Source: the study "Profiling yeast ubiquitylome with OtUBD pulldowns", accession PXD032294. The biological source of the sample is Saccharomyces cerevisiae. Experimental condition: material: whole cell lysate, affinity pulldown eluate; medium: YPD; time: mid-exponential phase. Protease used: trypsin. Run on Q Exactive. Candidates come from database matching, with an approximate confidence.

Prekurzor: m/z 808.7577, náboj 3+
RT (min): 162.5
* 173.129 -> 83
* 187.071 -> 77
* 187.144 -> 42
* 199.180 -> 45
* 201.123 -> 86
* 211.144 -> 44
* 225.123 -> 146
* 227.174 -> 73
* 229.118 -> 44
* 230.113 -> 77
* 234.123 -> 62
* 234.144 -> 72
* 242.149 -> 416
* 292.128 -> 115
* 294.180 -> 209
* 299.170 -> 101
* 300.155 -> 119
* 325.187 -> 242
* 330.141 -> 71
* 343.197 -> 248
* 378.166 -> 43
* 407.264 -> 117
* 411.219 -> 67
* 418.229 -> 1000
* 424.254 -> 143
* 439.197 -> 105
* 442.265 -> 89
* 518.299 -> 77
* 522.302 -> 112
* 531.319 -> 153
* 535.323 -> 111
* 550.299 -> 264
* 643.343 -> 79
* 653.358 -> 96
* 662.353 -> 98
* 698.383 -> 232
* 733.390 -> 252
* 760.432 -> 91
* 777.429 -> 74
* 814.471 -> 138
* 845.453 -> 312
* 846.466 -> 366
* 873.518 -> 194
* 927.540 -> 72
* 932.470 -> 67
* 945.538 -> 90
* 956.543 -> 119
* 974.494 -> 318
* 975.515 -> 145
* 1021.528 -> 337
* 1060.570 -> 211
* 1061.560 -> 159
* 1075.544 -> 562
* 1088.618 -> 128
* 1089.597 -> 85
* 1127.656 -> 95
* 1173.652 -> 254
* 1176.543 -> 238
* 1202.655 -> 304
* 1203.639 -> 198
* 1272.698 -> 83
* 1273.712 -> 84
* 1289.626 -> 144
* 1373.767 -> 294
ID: GEILHPLLTNNFTEFYQIFK
Estimated confidence: high
Competing matches: none found
Modifications: none
Explained intensity: 33%
Cleavages seen: 13 of 19
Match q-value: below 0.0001
Protein: Translation machinery-associated protein 64 (TMA64, Q04600)
Peak assignments: 1075.544 is y8+ | 974.494 is y7+ | 845.453 is y6+ | 1202.655 is b11+ | 550.299 is b5+ | 698.383 is y5+ | 294.180 is y2+ | 873.518 is b8+ | 300.155 is b3+ | 407.264 is y3+ | 522.302 is a5+ | 535.323 is y4+ | 439.197 is internal-FYQ | 653.358 is internal-PLLTNN | 760.432 is b7+ | 442.265 is internal-LLTN | 187.071 is b2+ | 518.299 is y4-NH3+ | 330.141 is internal-TNN | 378.166 is internal-FTE